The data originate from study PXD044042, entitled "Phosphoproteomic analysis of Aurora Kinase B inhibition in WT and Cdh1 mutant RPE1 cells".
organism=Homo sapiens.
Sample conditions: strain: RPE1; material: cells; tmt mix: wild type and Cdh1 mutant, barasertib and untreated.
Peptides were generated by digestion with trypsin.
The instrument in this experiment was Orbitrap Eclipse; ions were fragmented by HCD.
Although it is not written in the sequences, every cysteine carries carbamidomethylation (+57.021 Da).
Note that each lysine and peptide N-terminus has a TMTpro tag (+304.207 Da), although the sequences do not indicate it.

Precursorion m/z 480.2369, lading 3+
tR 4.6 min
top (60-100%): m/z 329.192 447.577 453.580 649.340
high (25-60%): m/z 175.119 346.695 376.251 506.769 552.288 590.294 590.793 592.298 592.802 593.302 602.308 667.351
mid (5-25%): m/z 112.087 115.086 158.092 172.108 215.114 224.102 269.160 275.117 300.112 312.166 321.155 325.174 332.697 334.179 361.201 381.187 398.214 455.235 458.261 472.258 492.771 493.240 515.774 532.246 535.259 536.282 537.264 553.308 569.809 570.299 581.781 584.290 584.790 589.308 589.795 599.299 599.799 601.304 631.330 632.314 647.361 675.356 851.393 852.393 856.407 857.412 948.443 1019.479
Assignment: ACRPPGS[Phospho]PGR 99%
Calculated mass: 1437.6873 Da; Precursor error: +1.1 ppm; Intensity explained: 45%; Bonds covered: 6 of 9; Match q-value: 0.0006; Protein's organism: Homo sapiens; Order taken from the database: P4-G6, P8-G9
Ions assigned: 329.19 y_3, 649.34 y_7-H3PO4, 447.58 parent-H3PO4^3+, 506.77 b_7-H3PO4^2+, 175.12 y_1, 552.29 y_6-H3PO4, 346.70 b_3^2+, 376.25 b_1, 312.17 y_3-NH3, 675.36 b_3-NH3, 158.09 y_1-NH3, 455.24 y_5-H3PO4, 472.26 b_6^2+, 112.09 Imm-R-NH3, 325.17 y_7-H3PO4^2+, 398.21 y_4-H3PO4, 536.28 b_2, 215.11 y_2-NH3